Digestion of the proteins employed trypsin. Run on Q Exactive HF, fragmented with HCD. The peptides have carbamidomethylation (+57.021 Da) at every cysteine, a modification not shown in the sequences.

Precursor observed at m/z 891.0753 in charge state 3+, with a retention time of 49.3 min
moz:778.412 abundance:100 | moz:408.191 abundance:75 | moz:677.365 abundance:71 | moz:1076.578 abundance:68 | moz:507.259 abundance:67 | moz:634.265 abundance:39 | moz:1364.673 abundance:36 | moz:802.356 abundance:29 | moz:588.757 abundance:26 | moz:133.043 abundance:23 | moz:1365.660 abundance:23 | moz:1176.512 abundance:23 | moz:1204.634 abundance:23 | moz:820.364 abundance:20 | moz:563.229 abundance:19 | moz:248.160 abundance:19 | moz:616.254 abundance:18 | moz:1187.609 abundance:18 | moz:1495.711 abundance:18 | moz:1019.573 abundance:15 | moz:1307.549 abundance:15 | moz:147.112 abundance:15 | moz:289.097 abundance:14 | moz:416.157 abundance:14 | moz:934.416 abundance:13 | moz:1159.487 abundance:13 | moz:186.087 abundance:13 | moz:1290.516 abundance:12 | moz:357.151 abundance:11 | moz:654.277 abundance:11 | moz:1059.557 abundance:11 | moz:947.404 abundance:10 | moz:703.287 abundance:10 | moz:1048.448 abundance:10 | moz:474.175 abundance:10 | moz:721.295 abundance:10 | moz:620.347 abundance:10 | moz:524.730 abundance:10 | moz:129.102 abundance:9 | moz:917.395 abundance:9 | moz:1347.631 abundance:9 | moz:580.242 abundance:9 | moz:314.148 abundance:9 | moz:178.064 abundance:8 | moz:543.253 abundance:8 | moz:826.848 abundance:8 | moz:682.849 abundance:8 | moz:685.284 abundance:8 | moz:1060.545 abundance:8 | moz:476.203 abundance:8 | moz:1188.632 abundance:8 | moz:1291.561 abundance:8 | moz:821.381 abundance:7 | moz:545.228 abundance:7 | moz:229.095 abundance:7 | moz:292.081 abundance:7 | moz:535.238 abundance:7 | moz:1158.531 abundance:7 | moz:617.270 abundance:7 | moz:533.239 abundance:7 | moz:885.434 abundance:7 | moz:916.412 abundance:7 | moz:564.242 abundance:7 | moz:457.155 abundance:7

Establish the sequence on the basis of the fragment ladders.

The uncharged mass of the precursor at m/z 891.0753 (3+) is 2670.204 Da.

y-ion series, C-terminus onward, starting at 19.018 (water plus a proton):
y1 147.112: +128.094 = K
y2 248.160: +101.048 = T
y3 408.191: +160.031 = C(+57.02)
y4 507.259: +99.068 = V
y5 620.347: +113.088 = L/I
y6 677.365: +57.018 = G
y7 778.412: +101.047 = T
y(n) 1076.578: +298.166 = a stretch that the mass alone does not identify
y(n) 1204.634: +128.056 = Q
y(n) 1364.673: +160.039 = C(+57.02)
y(n) 1495.711: +131.038 = M
Gap between the last y ion and the whole peptide (MH+): 1175.50 = a stretch that the mass alone does not identify

b series, read from the N-terminus, starting from a proton (1.007):
b(n) 416.157: +415.150 = a stretch that the mass alone does not identify
b(n) 563.229: +147.072 = F
b(n) 634.265: +71.036 = A
b(n) 721.295: +87.030 = S
b(n) 820.364: +99.069 = V
b(n) 934.416: +114.052 = N
b(n) 1048.448: +114.032 = N
b(n) 1176.512: +128.064 = Q
b(n) 1307.549: +131.037 = M

Combined: [415.150 Da]FASVNNQMCQ[298.166 Da]TGLVCTK. These steps give only the mass of each gap. L = Leu or Ile.

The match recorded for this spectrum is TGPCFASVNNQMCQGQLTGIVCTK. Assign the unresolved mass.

- TGPC(cam): calculated 415.153, observed 415.150
- GQL: calculated 298.164, observed 298.166
Whole peptide: calculated 2670.202 Da, measured 2670.204.

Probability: 99%
Marked peaks: y1 +K (147.112), y2 +T (248.160), y3 +C (408.191), y4 +V (507.259), y5 +I (620.347), y6 +G (677.365), y7 +T (778.412), y10 +GQL (1076.578), y11 +Q (1204.634), y12 +C (1364.673), y13 +M (1495.711), b4 (416.157), b5 +F (563.229), b6 +A (634.265), b7 +S (721.295), b8 +V (820.364), b9 +N (934.416), b10 +N (1048.448), b11 +Q (1176.512), b12 +M (1307.549), y1-H2O (129.102), y10-NH3 (1059.557), y11-NH3 (1187.609), y12-NH3 (1347.631), b6-H2O (616.254), b7-H2O (703.287), b8-H2O (802.356), b11-NH3 (1159.487), b12-NH3 (1290.516), internal QG (186.087), internal NN (229.095), internal CQ (289.097), internal MC (292.081), internal QGQ (314.148), internal NNQ (357.151), internal CQGQ (474.175), imm(C(cam)) (133.043)